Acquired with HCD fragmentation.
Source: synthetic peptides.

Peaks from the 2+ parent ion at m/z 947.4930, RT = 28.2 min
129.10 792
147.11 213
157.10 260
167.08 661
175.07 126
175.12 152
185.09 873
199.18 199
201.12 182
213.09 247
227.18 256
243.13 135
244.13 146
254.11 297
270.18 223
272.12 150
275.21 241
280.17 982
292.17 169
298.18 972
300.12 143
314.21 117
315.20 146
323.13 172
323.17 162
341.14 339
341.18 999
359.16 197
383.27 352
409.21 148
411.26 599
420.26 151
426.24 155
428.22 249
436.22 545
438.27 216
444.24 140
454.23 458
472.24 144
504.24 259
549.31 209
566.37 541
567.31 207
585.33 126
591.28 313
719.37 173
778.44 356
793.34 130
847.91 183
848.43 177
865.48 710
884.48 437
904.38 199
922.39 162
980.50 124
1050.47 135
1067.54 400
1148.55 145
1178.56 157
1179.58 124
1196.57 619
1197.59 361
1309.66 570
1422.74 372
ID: SSPSLLIESDSPDKYKK (confidence 99%)
Observed mass: 1892.971 Da
Fragment ions: internal PDK at 341.18, internal PSL-H2O at 280.17, internal PSL at 298.18, y1-H2O at 129.10, y7 at 865.48, y10 at 1196.57, internal PSLL at 411.26, y11 at 1309.66, y4 at 566.37, b5-H2O at 454.23, y9 at 1067.54, y12 at 1422.74, y6 at 778.44, b4-H2O at 341.14, b3-H2O at 254.11, internal PDKY at 504.24, internal SPDK at 428.22, y2 at 275.21, y3 at 438.27, y1 at 147.11, b6-H2O at 567.31, b4 at 359.16, y10-H2O at 1178.56, y3-H2O at 420.26, b3 at 272.12, a3 at 244.13, b5 at 472.24, internal DSP at 300.12, b6 at 585.33, b2 at 175.07, y8 at 980.50, internal SLL at 314.21